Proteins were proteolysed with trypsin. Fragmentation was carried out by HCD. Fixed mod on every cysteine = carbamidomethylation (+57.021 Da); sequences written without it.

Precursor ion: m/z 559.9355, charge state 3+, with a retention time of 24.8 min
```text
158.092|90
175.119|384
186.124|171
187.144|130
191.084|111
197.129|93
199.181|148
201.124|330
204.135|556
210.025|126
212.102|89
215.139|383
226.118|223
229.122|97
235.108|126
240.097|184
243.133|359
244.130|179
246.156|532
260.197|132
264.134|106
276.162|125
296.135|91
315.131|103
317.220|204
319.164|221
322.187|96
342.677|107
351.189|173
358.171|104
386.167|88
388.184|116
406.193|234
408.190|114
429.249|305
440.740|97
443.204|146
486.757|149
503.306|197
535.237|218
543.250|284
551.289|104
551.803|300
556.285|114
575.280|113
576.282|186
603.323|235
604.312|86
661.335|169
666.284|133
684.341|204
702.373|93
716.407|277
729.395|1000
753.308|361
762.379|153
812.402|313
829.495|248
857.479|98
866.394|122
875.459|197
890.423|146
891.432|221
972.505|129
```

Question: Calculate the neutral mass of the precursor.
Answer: Taking the proton mass 1.00728 off the m/z and then multiplying by 3 gives 1676.785 Da.

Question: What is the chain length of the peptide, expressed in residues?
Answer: A total of 15 residues.

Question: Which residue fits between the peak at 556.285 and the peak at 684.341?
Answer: Spacing 128.056 -> glutamine (Q), residue mass 128.059.

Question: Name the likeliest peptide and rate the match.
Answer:
  FSAHIQQLSMESN(+0.98)GK: firm

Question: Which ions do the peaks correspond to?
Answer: 186.124 y2-H2O+ | 204.135 y2+ | 235.108 b2+ | 296.135 int(SAH) | 319.164 y3+ | 322.187 int(AHI) | 342.677 b6++ | 388.184 y4-H2O+ | 406.193 y4+ | 443.204 b4+ | 535.237 y5+ | 556.285 b5+ | 666.284 y6+ | 684.341 b6+ | 753.308 y7+ | 812.402 b7+ | 866.394 y8+

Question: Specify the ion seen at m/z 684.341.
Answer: The ion observed at m/z 684.341 is b6+. It represents the first 6 residues (FSAHIQ), charge 1+.

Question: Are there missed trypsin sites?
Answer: None present.